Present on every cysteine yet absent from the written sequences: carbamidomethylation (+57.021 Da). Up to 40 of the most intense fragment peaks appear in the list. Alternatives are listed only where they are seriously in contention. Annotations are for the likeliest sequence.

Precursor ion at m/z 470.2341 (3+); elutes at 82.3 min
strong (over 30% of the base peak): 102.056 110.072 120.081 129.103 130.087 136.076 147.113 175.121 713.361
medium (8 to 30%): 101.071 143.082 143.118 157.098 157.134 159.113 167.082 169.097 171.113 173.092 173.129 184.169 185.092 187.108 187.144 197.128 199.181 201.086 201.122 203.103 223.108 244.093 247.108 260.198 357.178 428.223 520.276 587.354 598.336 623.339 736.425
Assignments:
m/z 101.071: a1
m/z 110.072: imm(H)
m/z 120.081: imm(F)
m/z 129.103: y1-18
m/z 130.087: y1-17
m/z 136.076: imm(Y)
m/z 143.118: internal GL-28
m/z 147.113: y1
m/z 171.113: internal GL
m/z 173.129: internal LS-28
m/z 201.122: internal LS
m/z 357.178: y7^2
m/z 428.223: y4
m/z 598.336: y6
m/z 713.361: y7
Interpretation: QYSGFLDGLSGHK (confidence 90%)
PTMs: none
Calculated monoisotopic mass: 1407.6783 Da
Precursor mass error: +1.6 ppm
Matched intensity: 58%
Bond coverage: 4 of 12
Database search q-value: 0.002
Protein match: Carboxypeptidase (CELE_Y16B4A.2, K8ESM2)
Residues: 1620-1632
Organism: Caenorhabditis elegans
Measured neutral mass: 1407.680 Da
Order not shown by the fragments: Q1-L6, G8-L9, S10-H12

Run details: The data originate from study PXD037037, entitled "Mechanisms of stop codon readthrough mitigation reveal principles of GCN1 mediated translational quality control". The study covers Caenorhabditis elegans and Homo sapiens. Protease for the digest: trypsin. Acquisition details: instrument Q Exactive HF, fragmentation HCD.